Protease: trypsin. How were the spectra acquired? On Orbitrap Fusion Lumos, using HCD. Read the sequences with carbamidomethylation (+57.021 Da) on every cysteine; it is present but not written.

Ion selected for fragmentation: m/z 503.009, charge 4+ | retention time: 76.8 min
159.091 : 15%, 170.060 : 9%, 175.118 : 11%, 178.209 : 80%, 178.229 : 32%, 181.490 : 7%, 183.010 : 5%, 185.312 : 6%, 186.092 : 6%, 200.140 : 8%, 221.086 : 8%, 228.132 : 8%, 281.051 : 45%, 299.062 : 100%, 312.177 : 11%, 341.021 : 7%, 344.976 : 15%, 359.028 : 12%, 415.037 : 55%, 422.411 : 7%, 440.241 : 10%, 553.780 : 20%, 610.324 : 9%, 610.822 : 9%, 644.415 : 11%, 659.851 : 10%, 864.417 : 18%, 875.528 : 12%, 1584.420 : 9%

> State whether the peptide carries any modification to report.
Yes, a diglycine remnant of ubiquitin on K9.

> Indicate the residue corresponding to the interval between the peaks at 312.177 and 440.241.
The match is glutamine (Q): gap 128.064, residue mass 128.059.

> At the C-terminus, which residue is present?
R = arginine.

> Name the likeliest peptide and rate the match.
{"WLNYGGVIK(+114.04)NYFQHR": "99%"}

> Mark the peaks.
159.091 = immonium W; 175.118 = y1; 312.177 = y2; 440.241 = y3; 553.780 = y7 2+; 610.324 = y8 2+; 610.822 = y8 2+ isotope; 659.851 = y9 2+; 864.417 = y6

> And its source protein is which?
DNA primase small subunit (PRIM1, P49642), residues 29 to 43.

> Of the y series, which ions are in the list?
y1, y2, y3, y6, y7, y8 and y9.

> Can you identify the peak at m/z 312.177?
The ion at m/z 312.177 is y2, corresponding to the last 2 residues (HR), charge 1+.